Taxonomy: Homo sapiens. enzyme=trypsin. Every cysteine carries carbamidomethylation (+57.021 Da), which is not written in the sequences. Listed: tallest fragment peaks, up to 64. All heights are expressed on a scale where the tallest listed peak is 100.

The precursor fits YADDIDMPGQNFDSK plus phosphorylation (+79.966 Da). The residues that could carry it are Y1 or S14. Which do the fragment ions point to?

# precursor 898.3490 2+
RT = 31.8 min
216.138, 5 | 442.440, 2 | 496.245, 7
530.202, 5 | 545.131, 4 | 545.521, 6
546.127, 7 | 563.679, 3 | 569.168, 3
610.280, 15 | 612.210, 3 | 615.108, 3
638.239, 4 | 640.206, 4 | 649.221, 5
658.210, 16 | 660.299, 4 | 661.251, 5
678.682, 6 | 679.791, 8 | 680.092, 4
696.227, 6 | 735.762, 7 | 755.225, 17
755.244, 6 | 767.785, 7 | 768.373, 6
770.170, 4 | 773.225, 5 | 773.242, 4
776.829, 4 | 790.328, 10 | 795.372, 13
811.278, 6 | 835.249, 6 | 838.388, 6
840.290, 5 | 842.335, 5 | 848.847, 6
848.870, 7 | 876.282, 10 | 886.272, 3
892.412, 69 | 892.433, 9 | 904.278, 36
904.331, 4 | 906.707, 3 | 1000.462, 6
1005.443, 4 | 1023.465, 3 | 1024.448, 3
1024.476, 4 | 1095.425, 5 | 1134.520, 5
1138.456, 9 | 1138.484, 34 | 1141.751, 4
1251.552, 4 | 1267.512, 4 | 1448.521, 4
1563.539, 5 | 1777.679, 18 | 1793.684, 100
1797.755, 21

There is a fit between y(8) at 892.412, b(7) at 904.278 and y(10) at 1138.484 and Y1, and none between y(8) at 892.412, b(7) at 904.278 and y(10) at 1138.484 and S14. Y1 carries the modification: Y(+79.97)ADDIDMPGQNFDSK.

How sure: confident, 99%
Peak annotations:
y(2)-H2O	216.138
y(4)	496.245
b(4)	545.131
y(5)	610.280
b(5)-H2O	640.206
b(5)	658.210
b(6)-H2O	755.225
b(6)	773.242
y(14)²⁺	776.829
y(7)	795.372
a(7)	876.282
b(7)-H2O	886.272
y(8)	892.412
b(7)	904.278
y(9)-H2O	1005.443
y(9)	1023.465
y(10)	1138.484
y(11)	1251.552